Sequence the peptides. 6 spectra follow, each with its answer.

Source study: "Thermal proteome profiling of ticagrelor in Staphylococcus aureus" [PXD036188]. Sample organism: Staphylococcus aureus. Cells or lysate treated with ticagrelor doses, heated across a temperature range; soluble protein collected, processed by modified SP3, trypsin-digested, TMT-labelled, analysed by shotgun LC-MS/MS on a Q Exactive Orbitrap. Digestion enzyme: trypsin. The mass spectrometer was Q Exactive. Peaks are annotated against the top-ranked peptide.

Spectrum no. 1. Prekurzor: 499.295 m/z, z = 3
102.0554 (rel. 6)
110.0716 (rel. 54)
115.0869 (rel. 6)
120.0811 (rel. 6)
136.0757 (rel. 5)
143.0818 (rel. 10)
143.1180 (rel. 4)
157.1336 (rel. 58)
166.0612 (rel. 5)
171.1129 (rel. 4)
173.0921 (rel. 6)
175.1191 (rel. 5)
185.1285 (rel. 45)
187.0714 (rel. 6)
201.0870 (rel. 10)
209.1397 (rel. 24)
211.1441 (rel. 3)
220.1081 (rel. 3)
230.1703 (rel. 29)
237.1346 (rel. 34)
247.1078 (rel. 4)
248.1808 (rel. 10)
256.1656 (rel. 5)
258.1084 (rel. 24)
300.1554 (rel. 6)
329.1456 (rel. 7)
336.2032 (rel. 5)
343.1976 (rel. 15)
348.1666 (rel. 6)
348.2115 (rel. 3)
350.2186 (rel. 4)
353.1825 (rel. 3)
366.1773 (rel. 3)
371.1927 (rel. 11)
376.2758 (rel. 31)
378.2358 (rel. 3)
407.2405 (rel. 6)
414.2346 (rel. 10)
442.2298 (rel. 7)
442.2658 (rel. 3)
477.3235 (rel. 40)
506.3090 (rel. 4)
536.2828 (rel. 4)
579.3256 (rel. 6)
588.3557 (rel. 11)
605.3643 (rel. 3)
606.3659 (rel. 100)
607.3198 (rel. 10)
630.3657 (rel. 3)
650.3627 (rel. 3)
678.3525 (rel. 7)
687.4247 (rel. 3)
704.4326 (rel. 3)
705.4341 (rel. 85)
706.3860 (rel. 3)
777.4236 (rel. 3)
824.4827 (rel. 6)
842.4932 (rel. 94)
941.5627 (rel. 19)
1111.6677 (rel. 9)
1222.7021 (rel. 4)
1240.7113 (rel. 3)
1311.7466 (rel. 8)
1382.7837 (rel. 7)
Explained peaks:
m/z 376.2758: y1
m/z 477.3235: y2
m/z 606.3659: y3
m/z 705.4341: y4
m/z 842.4932: y5
m/z 941.5627: y6
m/z 1111.6677: y8
m/z 1240.7113: y9
m/z 1311.7466: y10
m/z 1382.7837: y11
m/z 185.1285: b2
m/z 256.1656: b3
m/z 442.2298: b5
m/z 588.3557: y3-18
m/z 687.4247: y4-18
m/z 824.4827: y5-18
m/z 1222.7021: y9-18
m/z 157.1336: a2
m/z 414.2346: a5
m/z 115.0869: internal AA-28
m/z 143.0818: internal AA
m/z 143.1180: internal GL-28
m/z 171.1129: internal GL
m/z 173.0921: internal AE-28
m/z 187.0714: internal EG
m/z 201.0870: internal AE
m/z 209.1397: internal VH-28
m/z 237.1346: internal VH
m/z 258.1084: internal AEG
m/z 300.1554: internal EGL
m/z 329.1456: internal AAEG
m/z 336.2032: internal VHV
m/z 348.1666: internal HVE-18
m/z 350.2186: internal LVH
m/z 366.1773: internal HVE
m/z 371.1927: internal AEGL
m/z 407.2405: internal GLVH
m/z 102.0554: immonium E
m/z 110.0716: immonium H
m/z 230.1703: cleaved tag
Match: IAAEGLVHVETK(+229.16), probability 99%
Backbone bonds with an ion: 11 of 11; Measured neutral mass: 1494.863 Da

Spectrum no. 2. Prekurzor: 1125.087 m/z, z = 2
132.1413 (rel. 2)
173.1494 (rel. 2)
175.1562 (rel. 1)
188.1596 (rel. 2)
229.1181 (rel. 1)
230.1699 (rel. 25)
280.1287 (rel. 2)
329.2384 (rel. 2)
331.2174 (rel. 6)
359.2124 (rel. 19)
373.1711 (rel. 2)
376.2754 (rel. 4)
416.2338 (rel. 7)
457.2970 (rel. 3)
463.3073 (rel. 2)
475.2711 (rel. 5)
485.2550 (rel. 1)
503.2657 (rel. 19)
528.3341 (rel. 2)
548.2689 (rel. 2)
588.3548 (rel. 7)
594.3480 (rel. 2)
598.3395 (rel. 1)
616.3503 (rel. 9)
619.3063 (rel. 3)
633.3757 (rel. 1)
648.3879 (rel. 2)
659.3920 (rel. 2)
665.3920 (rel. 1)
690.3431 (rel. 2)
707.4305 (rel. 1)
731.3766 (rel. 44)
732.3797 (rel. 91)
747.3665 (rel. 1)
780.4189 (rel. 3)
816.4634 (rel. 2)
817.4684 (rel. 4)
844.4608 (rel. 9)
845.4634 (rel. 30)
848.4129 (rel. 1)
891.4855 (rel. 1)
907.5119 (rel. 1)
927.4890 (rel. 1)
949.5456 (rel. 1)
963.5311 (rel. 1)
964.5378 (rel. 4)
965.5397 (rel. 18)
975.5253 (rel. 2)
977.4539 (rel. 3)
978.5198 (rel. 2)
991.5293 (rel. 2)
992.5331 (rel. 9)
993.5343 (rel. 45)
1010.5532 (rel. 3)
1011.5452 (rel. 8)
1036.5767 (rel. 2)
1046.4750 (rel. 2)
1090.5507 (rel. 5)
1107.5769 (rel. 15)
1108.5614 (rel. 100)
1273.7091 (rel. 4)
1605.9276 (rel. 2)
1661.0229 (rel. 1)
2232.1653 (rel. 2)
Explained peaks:
m/z 376.2754: y1
m/z 463.3073: y2
m/z 594.3480: y3
m/z 707.4305: y4
m/z 907.5119: y6
m/z 329.2384: b1
m/z 457.2970: b2
m/z 528.3341: b3
m/z 665.3920: b4
m/z 780.4189: b5
m/z 927.4890: b6
m/z 230.1699: cleaved tag
Match: (+229.16)-VQAHDFTWQAEIMSK(+229.16), probability 90%
Backbone bonds with an ion: 11 of 14; Measured neutral mass: 2248.159 Da

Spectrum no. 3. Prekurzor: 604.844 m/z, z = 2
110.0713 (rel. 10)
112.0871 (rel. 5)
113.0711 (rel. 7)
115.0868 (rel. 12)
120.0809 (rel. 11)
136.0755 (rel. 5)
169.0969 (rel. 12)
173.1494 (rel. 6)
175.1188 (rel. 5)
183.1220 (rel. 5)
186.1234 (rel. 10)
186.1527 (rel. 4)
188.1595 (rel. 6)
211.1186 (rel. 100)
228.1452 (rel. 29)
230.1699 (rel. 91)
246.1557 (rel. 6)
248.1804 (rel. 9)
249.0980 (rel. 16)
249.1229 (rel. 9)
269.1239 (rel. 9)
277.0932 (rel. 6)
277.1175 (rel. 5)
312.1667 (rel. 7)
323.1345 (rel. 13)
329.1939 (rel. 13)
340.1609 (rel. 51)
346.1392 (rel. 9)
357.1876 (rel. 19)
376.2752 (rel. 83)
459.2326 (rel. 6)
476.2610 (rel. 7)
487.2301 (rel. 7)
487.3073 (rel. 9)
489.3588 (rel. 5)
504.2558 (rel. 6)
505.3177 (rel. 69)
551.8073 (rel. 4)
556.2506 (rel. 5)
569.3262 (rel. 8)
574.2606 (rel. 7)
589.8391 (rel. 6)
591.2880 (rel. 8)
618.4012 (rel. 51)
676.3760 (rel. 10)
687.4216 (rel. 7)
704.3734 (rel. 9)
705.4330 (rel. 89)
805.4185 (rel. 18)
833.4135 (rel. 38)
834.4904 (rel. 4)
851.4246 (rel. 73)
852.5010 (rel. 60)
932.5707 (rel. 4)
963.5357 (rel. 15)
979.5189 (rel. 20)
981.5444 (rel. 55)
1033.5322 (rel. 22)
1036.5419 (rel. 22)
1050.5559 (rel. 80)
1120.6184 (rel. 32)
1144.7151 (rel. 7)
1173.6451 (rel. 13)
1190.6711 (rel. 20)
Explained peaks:
m/z 376.2752: y1
m/z 505.3177: y2
m/z 618.4012: y3
m/z 705.4330: y4
m/z 852.5010: y5
m/z 981.5444: y6
m/z 569.3262: y7(2+)
m/z 228.1452: b2
m/z 357.1876: b3
m/z 504.2558: b4
m/z 591.2880: b5
m/z 704.3734: b6
m/z 833.4135: b7
m/z 487.3073: y2-18
m/z 687.4216: y4-18
m/z 834.4904: y5-18
m/z 963.5357: y6-18
m/z 1120.6184: y7-17
m/z 211.1186: b2-17
m/z 340.1609: b3-17
m/z 487.2301: b4-17
m/z 574.2606: b5-17
m/z 329.1939: a3
m/z 476.2610: a4
m/z 676.3760: a6
m/z 805.4185: a7
m/z 249.1229: internal EF-28
m/z 277.1175: internal EF
m/z 112.0871: immonium R-17
m/z 120.0809: immonium F
m/z 230.1699: cleaved tag
Match: AREFSLEK(+229.16), probability 99%
Backbone bonds with an ion: 7 of 7; Measured neutral mass: 1207.673 Da

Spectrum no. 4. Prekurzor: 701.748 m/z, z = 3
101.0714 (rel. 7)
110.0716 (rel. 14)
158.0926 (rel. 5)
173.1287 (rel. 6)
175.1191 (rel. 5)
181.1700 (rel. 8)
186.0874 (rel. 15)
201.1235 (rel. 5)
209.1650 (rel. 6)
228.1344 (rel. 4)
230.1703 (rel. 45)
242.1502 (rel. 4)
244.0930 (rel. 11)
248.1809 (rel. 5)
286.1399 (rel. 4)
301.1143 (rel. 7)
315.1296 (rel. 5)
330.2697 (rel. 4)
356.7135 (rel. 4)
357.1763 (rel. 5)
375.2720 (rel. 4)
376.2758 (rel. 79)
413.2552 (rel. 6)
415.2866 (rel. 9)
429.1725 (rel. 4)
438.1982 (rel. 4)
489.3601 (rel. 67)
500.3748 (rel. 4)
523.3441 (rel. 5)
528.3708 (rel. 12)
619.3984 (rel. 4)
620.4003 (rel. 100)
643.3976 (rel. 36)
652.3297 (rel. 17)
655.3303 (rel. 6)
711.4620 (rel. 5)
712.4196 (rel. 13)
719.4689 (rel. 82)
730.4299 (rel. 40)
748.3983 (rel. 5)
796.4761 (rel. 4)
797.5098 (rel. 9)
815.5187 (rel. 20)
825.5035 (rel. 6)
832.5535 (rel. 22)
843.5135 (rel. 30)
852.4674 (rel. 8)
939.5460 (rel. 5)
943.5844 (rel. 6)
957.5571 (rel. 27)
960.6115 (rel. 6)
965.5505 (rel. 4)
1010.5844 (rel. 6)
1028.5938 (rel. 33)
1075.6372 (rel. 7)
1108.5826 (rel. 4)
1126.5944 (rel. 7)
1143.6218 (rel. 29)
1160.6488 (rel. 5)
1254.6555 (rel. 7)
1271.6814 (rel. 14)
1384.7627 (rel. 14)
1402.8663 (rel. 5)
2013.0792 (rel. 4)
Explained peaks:
m/z 376.2758: y1
m/z 489.3601: y2
m/z 620.4003: y3
m/z 719.4689: y4
m/z 832.5535: y5
m/z 960.6115: y6
m/z 1075.6372: y7
m/z 415.2866: b2
m/z 528.3708: b3
m/z 643.3976: b4
m/z 730.4299: b5
m/z 843.5135: b6
m/z 957.5571: b7
m/z 1028.5938: b8
m/z 1143.6218: b9
m/z 1271.6814: b10
m/z 1384.7627: b11
m/z 815.5187: y5-17
m/z 943.5844: y6-17
m/z 712.4196: b5-18
m/z 356.7135: b5-18(2+)
m/z 825.5035: b6-18
m/z 413.2552: b6-18(2+)
m/z 939.5460: b7-18
m/z 1010.5844: b8-18
m/z 1126.5944: b9-17
m/z 1254.6555: b10-17
m/z 330.2697: a1
m/z 500.3748: a3
m/z 158.0926: internal NA-28
m/z 173.1287: internal SL-28
m/z 186.0874: internal NA
m/z 201.1235: internal SL
m/z 228.1344: internal LN
m/z 242.1502: internal QL
m/z 244.0930: internal DQ
m/z 286.1399: internal GLD
m/z 301.1143: internal NAD
m/z 315.1296: internal ADQ
m/z 357.1763: internal DQL
m/z 429.1725: internal NADQ
m/z 101.0714: immonium Q
m/z 230.1703: cleaved tag
Match: K(+229.16)GLDSLNADQLVMLK(+229.16), probability 85%; (+229.16)-KGLDSLNADQLVMLK(+229.16), probability 10%
Backbone bonds with an ion: 13 of 14; Measured neutral mass: 2102.222 Da

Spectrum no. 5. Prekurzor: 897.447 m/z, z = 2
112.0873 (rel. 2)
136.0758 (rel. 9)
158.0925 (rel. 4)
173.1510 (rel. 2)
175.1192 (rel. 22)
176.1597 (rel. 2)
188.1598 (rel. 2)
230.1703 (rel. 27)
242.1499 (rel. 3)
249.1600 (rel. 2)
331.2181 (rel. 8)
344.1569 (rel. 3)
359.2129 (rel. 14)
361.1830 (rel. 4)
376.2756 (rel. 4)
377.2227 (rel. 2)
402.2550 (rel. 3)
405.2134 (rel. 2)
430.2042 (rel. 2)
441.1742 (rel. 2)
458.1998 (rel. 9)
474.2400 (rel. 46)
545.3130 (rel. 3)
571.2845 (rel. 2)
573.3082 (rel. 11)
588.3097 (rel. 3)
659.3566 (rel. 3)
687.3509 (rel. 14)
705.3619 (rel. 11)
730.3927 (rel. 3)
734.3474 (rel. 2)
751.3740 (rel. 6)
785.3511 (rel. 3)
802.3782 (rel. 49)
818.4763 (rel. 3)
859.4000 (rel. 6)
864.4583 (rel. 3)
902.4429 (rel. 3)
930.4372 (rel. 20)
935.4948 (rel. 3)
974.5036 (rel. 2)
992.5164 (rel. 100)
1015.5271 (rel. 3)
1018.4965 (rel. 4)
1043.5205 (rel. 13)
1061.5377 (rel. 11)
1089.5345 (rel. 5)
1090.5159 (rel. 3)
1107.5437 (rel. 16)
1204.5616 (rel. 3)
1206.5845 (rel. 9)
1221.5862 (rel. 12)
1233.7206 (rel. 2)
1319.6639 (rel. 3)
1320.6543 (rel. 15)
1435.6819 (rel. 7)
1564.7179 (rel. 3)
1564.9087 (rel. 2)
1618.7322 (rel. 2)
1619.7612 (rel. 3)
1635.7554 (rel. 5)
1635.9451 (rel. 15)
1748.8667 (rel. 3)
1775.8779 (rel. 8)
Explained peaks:
m/z 175.1192: y1
m/z 361.1830: y3
m/z 588.3097: y5
m/z 751.3740: y6
m/z 864.4583: y7
m/z 935.4948: y8
m/z 992.5164: y9
m/z 1107.5437: y10
m/z 1221.5862: y11
m/z 1320.6543: y12
m/z 1435.6819: y13
m/z 359.2129: b1
m/z 474.2400: b2
m/z 573.3082: b3
m/z 687.3509: b4
m/z 802.3782: b5
m/z 859.4000: b6
m/z 930.4372: b7
m/z 1043.5205: b8
m/z 1206.5845: b9
m/z 1319.6639: b10
m/z 1619.7612: b13
m/z 158.0925: y1-17
m/z 344.1569: y3-17
m/z 458.1998: y4-17
m/z 571.2845: y5-17
m/z 734.3474: y6-17
m/z 974.5036: y9-18
m/z 1089.5345: y10-18
m/z 1090.5159: y10-17
m/z 1204.5616: y11-17
m/z 785.3511: b5-17
m/z 331.2181: a1
m/z 545.3130: a3
m/z 659.3566: a4
m/z 902.4429: a7
m/z 1015.5271: a8
m/z 242.1499: internal GAI
m/z 405.2134: internal GAIY
m/z 112.0873: immonium R-17
m/z 136.0758: immonium Y
m/z 230.1703: cleaved tag
Match: (+229.16)-EDVNN(+0.98)GAIYINGER, probability 99%
Backbone bonds with an ion: 12 of 13; Measured neutral mass: 1792.879 Da

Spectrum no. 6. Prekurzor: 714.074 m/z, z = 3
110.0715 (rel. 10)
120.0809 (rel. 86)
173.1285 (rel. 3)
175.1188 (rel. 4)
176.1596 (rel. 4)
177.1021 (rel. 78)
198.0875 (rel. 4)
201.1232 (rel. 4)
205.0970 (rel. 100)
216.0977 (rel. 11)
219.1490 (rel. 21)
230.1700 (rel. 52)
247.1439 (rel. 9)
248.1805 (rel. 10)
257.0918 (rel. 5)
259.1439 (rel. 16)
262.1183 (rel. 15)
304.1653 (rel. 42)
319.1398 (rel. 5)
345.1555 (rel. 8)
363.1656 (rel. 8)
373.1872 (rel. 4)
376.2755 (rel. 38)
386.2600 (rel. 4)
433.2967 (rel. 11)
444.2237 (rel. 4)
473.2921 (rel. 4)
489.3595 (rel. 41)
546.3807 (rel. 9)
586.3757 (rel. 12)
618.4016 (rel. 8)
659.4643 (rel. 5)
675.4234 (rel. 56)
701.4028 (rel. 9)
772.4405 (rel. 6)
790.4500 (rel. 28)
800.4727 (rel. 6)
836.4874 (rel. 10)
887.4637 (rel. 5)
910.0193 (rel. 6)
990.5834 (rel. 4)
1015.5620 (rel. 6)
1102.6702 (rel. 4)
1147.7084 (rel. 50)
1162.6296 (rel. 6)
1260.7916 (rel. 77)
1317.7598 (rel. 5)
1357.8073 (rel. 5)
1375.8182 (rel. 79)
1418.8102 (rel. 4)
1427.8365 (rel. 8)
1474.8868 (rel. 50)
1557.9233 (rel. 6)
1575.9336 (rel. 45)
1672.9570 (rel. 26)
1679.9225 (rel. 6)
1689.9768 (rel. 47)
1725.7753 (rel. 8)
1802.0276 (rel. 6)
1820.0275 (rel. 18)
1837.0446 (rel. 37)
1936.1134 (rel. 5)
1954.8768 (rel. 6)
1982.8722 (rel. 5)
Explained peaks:
m/z 376.2755: y1
m/z 489.3595: y2
m/z 618.4016: y3
m/z 675.4234: y4
m/z 790.4500: y5
m/z 1147.7084: y6
m/z 1260.7916: y7
m/z 1375.8182: y8
m/z 1474.8868: y9
m/z 1575.9336: y10
m/z 1689.9768: y11
m/z 1837.0446: y12
m/z 1936.1134: y13
m/z 205.0970: b2
m/z 304.1653: b3
m/z 772.4405: y5-18
m/z 1357.8073: y8-18
m/z 1557.9233: y10-18
m/z 1672.9570: y11-17
m/z 836.4874: y11-18(2+)
m/z 1820.0275: y12-17
m/z 910.0193: y12-18(2+)
m/z 177.1021: a2
m/z 173.1285: internal TV-28
m/z 198.0875: internal NT-18
m/z 201.1232: internal TV
m/z 216.0977: internal NT
m/z 219.1490: internal FV-28
m/z 247.1439: internal FV
m/z 262.1183: internal FN
m/z 345.1555: internal FNT-18
m/z 363.1656: internal FNT
m/z 473.2921: internal K(+229.16)D
m/z 586.3757: internal DIK(+229.16)
m/z 701.4028: internal DIK(+229.16)D
m/z 120.0809: immonium F
m/z 230.1700: cleaved tag
Match: GFVFNTVDIK(+229.16)DGELK(+229.16), probability 99%
Backbone bonds with an ion: 13 of 14; Measured neutral mass: 2139.200 Da